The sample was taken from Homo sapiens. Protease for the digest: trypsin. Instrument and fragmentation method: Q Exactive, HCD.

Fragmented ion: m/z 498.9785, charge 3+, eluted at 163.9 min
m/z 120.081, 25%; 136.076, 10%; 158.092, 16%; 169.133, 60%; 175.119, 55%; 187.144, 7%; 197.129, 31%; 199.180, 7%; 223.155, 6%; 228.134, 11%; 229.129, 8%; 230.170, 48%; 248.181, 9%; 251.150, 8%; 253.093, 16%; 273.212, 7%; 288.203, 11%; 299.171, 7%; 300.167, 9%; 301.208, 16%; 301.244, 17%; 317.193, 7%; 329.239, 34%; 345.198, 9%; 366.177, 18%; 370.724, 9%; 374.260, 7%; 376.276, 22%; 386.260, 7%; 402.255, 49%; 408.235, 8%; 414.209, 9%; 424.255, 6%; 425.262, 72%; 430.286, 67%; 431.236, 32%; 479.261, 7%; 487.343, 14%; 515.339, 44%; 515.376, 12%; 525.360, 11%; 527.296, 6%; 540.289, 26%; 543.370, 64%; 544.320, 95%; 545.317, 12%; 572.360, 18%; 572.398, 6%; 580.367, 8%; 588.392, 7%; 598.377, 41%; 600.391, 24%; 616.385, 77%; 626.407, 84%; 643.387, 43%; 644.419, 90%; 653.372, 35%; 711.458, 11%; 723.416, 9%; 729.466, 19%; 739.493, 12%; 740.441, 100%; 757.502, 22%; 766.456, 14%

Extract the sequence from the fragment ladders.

The uncharged mass of the precursor at m/z 498.9785 (3+) is 1493.914 Da.

y fragments, read from the C-terminus, starting with one water and one proton (19.018):
y1 175.119: +156.101 = R
y2 288.203: +113.084 = L/I
y3 425.262: +137.059 = H
y4 540.289: +115.027 = D
y5 653.372: +113.083 = L/I
y6 766.456: +113.084 = L/I
Beyond the last y ion, up to the whole peptide (MH+): 728.46 = unidentified residues

b series, N-terminal end first, starting from the mass of a proton (1.007):
b1 301.208: +300.201 = A with the terminal +229.16
b2 402.255: +101.047 = T
b3 515.339: +113.084 = L/I
b4 616.385: +101.046 = T
b5 729.466: +113.081 = L/I

Match: (tmt)-ATLTLLLDHLR, calculated mass 1493.913 Da. The steps do not tell L from I, so the letters chosen there are not shown by the ladders.

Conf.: 99%
Annotation:
y1	175.119
y2	288.203
y3	425.262
y4	540.289
y5	653.372
y6	766.456
b1	301.208
b2	402.255
b3	515.339
b4	616.385
b5	729.466
y1-NH3	158.092
y3-NH3	408.235
b4-H2O	598.377
b5-H2O	711.458
a1	273.212
a2	374.260
a3	487.343
a4	588.392
LDH internal	366.177
LLDH internal	479.261
cleaved tag	230.170